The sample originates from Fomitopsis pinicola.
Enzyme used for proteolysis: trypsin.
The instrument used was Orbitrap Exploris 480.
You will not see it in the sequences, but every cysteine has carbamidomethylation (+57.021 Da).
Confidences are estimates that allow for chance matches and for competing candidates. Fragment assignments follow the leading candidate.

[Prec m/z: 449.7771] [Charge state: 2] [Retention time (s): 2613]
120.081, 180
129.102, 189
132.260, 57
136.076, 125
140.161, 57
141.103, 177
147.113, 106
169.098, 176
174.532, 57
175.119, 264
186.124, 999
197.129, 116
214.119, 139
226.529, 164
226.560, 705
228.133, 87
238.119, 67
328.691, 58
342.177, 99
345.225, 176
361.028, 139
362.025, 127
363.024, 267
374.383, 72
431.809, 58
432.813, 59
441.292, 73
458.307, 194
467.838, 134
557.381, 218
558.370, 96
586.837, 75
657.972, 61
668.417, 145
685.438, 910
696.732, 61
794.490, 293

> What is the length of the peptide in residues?
The peptide is 8 residues long.

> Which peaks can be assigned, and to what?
{"175.12": "y1", "186.12": "a2", "214.12": "b2", "228.13": "int(VQ)", "342.18": "b3", "345.23": "y3", "458.31": "y4", "557.38": "y5", "685.44": "y6"}

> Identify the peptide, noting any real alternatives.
{"NVQVLGLR": "secure, 98%"}

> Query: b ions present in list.
b2 and b3.

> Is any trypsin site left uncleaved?
The peptide contains none.

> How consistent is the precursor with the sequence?
The error is +0.1 ppm, given a calculated m/z of 449.7771.